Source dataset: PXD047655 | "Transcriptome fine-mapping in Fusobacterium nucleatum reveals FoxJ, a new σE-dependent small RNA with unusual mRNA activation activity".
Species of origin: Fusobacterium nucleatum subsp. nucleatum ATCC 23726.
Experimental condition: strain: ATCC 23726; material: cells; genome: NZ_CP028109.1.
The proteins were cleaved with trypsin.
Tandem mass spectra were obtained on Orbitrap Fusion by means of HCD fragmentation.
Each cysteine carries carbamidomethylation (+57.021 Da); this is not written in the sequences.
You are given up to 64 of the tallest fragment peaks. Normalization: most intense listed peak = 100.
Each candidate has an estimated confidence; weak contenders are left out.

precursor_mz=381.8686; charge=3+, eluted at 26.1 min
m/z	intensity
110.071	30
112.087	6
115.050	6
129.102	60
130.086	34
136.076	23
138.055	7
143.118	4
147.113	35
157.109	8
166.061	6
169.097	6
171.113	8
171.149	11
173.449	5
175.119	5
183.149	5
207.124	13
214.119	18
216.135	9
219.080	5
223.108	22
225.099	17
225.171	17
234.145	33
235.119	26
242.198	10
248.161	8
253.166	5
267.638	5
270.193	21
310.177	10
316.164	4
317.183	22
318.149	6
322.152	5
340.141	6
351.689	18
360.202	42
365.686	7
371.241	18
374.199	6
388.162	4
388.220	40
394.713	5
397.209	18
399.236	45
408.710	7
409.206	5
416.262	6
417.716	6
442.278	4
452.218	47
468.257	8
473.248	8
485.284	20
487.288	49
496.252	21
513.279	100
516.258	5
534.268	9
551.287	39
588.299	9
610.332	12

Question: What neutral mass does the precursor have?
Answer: Using (m/z − 1.00728) × 3, the mass is 1142.584 Da.

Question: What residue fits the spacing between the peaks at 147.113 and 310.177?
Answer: The match is tyrosine (Y): gap 163.064, residue mass 163.063.

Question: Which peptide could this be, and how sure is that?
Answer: RLENPHSYK
How sure: 99%

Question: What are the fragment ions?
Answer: 147.113 y1, 310.177 y2, 397.209 y3, 534.268 y4, 267.638 y4^2+, 316.164 y5^2+, 270.193 b2, 399.236 b3, 513.279 b4, 610.332 b5, 374.199 b6^2+, 417.716 b7^2+, 129.102 y1-H2O, 130.086 y1-NH3, 516.258 y4-H2O, 253.166 b2-NH3, 496.252 b4-NH3, 365.686 b6-NH3^2+, 408.710 b7-H2O^2+, 409.206 b7-NH3^2+, 242.198 a2, 371.241 a3, 485.284 a4, 207.124 internal-PH-CO, 225.099 internal-HS, 235.119 internal-PH, 322.152 internal-PHS, 388.162 internal-HSY, 110.071 Imm-H, 112.087 Imm-R-NH3, 136.076 Imm-Y

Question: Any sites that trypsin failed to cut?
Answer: Yes: after R1 (1 in all).